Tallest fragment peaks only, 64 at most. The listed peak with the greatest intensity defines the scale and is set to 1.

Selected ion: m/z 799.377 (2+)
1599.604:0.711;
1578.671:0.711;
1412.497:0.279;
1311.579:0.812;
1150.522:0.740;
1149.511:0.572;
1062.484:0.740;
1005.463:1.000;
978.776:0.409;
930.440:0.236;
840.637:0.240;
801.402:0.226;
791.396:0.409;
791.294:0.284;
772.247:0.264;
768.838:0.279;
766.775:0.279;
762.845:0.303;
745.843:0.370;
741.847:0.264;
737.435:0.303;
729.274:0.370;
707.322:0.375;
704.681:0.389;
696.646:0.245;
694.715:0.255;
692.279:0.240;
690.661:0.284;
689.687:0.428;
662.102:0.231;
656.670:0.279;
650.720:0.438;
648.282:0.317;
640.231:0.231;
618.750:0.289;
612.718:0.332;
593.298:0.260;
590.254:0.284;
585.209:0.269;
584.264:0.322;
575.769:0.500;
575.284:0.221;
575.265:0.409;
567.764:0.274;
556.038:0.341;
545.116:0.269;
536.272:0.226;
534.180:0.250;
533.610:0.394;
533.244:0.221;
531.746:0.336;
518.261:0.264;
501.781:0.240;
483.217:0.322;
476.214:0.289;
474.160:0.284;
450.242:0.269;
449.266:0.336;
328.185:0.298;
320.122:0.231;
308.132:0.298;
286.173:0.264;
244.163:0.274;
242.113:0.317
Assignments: y9 = 1005.463, y10 = 1062.484, y10²⁺ = 531.746, y11 = 1149.511, y11²⁺ = 575.265, b3 = 286.173, b5 = 536.272, b6 = 593.298, y12-NH3²⁺ = 648.282, b5-H2O = 518.261, b6-H2O = 575.284, b10-H2O = 930.440, internal SGP = 242.113, y11²⁺ 13C = 575.769, y11 13C = 1150.522
Candidate peptides:
1. SVVYSGPSGNC[+57.0215]TEIK (confidence 90%)
Chemical formula: C67H108N18O25S
Theoretical neutral mass: 1596.7454 Da
Matched intensity: 29%
Bond coverage: 4 of 14
Precursor neutral mass: 1596.739 Da
Residues whose order the peaks leave open: S1-V3, P7-K15

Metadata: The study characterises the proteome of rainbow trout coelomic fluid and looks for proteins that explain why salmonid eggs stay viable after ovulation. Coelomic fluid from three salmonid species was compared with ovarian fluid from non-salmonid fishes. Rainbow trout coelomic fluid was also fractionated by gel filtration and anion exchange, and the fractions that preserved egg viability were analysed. enzyme=trypsin. Instrument for these spectra: timsTOF Pro.